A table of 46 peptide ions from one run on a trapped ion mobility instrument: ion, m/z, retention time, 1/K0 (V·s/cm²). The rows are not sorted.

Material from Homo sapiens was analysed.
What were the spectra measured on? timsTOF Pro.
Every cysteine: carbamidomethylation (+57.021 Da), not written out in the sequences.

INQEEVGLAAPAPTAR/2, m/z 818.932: 45.7 min, 1/K0 1.086
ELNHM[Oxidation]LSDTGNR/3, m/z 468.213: 20.0 min, 1/K0 0.760
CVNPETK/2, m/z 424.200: 1.8 min, 1/K0 0.780
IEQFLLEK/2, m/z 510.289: 51.7 min, 1/K0 0.874
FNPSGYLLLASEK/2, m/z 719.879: 72.2 min, 1/K0 1.015
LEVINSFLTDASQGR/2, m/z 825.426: 75.0 min, 1/K0 1.087
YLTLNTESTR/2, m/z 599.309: 37.7 min, 1/K0 0.917
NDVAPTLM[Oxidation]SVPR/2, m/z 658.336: 44.2 min, 1/K0 0.964
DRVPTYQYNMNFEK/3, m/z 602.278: 49.3 min, 1/K0 0.865
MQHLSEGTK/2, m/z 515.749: 4.7 min, 1/K0 0.842
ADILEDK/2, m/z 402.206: 26.7 min, 1/K0 0.760
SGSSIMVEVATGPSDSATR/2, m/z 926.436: 51.9 min, 1/K0 1.124
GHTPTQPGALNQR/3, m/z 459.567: 19.4 min, 1/K0 0.760
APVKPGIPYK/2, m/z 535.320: 29.7 min, 1/K0 0.880
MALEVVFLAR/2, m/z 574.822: 80.5 min, 1/K0 0.897
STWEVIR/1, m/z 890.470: 43.0 min, 1/K0 1.232
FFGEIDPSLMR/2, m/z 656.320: 74.0 min, 1/K0 0.946
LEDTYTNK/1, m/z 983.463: 19.3 min, 1/K0 1.213
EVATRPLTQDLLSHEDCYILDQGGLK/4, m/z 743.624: 73.4 min, 1/K0 0.944
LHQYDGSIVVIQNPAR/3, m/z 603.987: 49.1 min, 1/K0 0.909
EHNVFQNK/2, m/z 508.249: 8.2 min, 1/K0 0.835
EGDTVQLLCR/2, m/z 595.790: 44.2 min, 1/K0 0.885
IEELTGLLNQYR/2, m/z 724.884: 71.2 min, 1/K0 0.996
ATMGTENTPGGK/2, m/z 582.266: 18.0 min, 1/K0 0.871
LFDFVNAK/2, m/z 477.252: 59.2 min, 1/K0 0.820
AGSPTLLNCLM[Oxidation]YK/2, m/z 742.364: 61.0 min, 1/K0 1.010
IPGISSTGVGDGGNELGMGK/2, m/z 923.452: 59.0 min, 1/K0 1.115
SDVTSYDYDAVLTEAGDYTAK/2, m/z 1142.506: 74.5 min, 1/K0 1.208
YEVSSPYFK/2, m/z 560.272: 46.9 min, 1/K0 0.893
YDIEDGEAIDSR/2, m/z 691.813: 41.9 min, 1/K0 0.983
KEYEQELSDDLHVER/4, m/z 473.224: 43.2 min, 1/K0 0.802
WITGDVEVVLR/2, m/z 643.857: 73.1 min, 1/K0 0.952
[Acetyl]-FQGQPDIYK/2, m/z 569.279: 41.2 min, 1/K0 0.927
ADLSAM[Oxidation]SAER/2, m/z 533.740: 21.0 min, 1/K0 0.857
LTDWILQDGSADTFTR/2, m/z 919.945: 76.3 min, 1/K0 1.117
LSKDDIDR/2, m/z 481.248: 18.8 min, 1/K0 0.829
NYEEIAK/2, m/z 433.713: 22.3 min, 1/K0 0.827
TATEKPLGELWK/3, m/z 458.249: 47.0 min, 1/K0 0.786
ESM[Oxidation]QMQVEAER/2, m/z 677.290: 25.1 min, 1/K0 0.940
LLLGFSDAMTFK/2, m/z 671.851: 82.0 min, 1/K0 0.977
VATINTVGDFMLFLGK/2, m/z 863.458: 101.9 min, 1/K0 1.110
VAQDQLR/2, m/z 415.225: 15.3 min, 1/K0 0.783
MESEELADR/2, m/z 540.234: 25.3 min, 1/K0 0.870
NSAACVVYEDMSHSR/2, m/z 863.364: 41.9 min, 1/K0 1.140
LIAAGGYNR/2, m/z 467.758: 27.6 min, 1/K0 0.828
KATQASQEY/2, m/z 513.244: 4.0 min, 1/K0 0.826